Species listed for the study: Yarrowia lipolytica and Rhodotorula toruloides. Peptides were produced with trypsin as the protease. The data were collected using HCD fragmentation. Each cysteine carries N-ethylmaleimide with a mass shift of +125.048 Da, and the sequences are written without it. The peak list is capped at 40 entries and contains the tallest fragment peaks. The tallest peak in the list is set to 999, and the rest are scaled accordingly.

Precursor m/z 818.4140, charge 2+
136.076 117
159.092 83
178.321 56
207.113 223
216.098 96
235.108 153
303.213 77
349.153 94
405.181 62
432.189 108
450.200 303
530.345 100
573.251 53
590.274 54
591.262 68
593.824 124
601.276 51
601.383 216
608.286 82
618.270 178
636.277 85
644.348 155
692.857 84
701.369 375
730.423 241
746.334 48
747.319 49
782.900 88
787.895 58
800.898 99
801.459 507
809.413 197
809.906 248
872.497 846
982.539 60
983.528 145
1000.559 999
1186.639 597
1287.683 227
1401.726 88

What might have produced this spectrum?
AYNTWQAAEANLRK, 99%

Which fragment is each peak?
136.08 -> immonium Y, 159.09 -> immonium W, 207.11 -> a2, 216.10 -> int(NT), 235.11 -> b2, 303.21 -> y2, 349.15 -> b3, 432.19 -> b4-H2O, 450.20 -> b4, 530.35 -> y4, 593.82 -> y10++, 601.38 -> y5, 608.29 -> a5, 618.27 -> b5-H2O, 636.28 -> b5, 644.35 -> y11++, 692.86 -> y12-NH3++, 701.37 -> y12++, 730.42 -> y6, 746.33 -> b6-H2O, 747.32 -> b6-NH3, 782.90 -> y13++, 801.46 -> y7, 809.41 -> parent-H2O++, 809.91 -> parent-NH3++, 872.50 -> y8, 982.54 -> y9-H2O, 983.53 -> y9-NH3, 1000.56 -> y9, 1186.64 -> y10, 1287.68 -> y11, 1401.73 -> y12

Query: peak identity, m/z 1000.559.
The annotation at m/z 1000.559 is y9, which stands for the last 9 residues (QAAEANLRK), charge 1+.

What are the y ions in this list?
y2, y4, y5, y6, y7, y8, y9, y10, y11, y12 and y13.